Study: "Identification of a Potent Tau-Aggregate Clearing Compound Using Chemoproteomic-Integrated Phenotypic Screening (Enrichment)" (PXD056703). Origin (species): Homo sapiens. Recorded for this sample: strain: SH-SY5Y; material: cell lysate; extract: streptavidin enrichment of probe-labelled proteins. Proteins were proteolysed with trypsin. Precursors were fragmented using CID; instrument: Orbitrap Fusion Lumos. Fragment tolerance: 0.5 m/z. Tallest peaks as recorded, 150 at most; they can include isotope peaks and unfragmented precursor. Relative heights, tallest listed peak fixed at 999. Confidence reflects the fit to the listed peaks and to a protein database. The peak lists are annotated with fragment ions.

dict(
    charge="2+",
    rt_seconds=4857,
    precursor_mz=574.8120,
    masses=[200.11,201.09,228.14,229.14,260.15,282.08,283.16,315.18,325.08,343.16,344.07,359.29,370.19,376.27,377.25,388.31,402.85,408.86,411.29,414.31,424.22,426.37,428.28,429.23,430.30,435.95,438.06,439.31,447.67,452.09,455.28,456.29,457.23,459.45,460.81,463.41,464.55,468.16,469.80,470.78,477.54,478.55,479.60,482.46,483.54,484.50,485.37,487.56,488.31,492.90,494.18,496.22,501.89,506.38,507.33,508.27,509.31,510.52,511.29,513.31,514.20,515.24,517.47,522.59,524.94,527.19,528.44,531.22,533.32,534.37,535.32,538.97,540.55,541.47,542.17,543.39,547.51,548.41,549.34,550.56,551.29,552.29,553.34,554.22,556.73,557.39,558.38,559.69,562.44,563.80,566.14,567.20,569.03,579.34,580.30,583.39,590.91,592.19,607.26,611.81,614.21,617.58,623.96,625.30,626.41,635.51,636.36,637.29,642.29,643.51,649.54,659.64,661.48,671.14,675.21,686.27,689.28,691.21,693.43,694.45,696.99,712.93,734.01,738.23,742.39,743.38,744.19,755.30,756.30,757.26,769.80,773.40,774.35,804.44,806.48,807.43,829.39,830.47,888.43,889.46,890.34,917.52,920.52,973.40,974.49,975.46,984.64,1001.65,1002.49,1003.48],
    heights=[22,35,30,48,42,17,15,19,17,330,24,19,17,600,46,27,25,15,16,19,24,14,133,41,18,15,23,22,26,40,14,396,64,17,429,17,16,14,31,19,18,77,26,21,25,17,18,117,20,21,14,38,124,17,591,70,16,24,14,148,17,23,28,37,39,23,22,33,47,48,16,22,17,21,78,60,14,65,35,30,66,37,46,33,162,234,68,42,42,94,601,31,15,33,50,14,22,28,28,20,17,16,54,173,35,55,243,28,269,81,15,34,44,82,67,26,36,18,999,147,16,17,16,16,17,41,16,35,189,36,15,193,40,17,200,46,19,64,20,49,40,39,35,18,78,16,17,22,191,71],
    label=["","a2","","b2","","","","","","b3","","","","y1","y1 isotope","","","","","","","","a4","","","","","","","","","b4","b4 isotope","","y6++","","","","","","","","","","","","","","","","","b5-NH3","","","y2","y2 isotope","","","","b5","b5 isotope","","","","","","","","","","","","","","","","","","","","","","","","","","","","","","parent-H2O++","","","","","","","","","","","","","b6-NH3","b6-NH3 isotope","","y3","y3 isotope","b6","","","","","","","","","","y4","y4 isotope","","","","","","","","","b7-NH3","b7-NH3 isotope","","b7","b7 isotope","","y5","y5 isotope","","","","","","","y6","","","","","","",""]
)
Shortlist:
* DLNLGEMK[TMT6plex], probability 99%
Modifications: a TMT 6/10/11-plex tag on K8
Elemental formula: C46[13C]4H86N11[15N]O16S
Calculated mass: 1147.6110 Da
Matched intensity: 59%
Cleavages seen: 6 of 7
Taxon: Homo sapiens
Stretches of unproven order: D1-L2